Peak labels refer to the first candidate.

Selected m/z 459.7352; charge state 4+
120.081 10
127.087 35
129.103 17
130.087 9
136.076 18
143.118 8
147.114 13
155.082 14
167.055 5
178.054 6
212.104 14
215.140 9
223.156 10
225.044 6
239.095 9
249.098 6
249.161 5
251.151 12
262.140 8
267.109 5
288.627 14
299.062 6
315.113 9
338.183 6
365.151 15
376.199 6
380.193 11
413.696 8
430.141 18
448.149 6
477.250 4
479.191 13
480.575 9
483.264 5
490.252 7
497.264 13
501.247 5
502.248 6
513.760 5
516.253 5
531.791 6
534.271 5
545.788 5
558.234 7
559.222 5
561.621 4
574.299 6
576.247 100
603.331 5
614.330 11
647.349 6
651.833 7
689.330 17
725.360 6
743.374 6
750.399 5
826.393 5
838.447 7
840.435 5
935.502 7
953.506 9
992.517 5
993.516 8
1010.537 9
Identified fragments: {"147.114": "y1 +K", "262.140": "y2 +D", "365.151": "y3 +C", "479.191": "y4 +N", "576.247": "y5 +P", "288.627": "y5²⁺", "689.330": "y6 +I", "826.393": "y7 +H", "413.696": "y7²⁺", "513.760": "y9²⁺ +SL", "651.833": "y11²⁺ +LY", "480.575": "y12³⁺ +H", "155.082": "b2 +GP", "534.271": "b5 +LEH", "647.349": "b6 +L", "1010.537": "b9 +YSL", "574.299": "b10²⁺ +H", "129.103": "y1-H2O", "130.087": "y1-NH3", "558.234": "y5-H2O", "559.222": "y5-NH3", "516.253": "b5-H2O", "992.517": "b9-H2O", "127.087": "a2", "212.104": "int. PN", "223.156": "int. HL-CO", "249.098": "int. EH-H2O", "251.151": "int. HL", "267.109": "int. EH", "315.113": "int. PNC", "338.183": "int. SLH", "380.193": "int. LEH", "430.141": "int. PNCD", "477.250": "int. PLEH", "501.247": "int. HLYS", "136.076": "immonium Y"}
Top candidate: GPLEHLYSLHIPNCDK
Assignment confidence: 0.99
Modifications: none; Formula: C82H126N22O24S; Calculated mass: 1834.9036 Da; Mass error: +4.4 ppm; Cleavages seen: 12 of 15; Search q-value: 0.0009; Source protein: Insulin-like growth factor-binding protein 2 (IGFBP2, P18065); Residues: 248-263; Observed mass: 1834.912 Da; Order not shown by the fragments: G1-P2, L3-E4, S8-L9

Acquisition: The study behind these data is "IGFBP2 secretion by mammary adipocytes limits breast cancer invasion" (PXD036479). This sample is of Homo sapiens origin. Conditions of this sample: material: conditioned medium; extract: GFP-trap immunoprecipitation after DTBP cross-linking. The protease used was trypsin. Mass spectrometer Q Exactive HF, fragmentation HCD.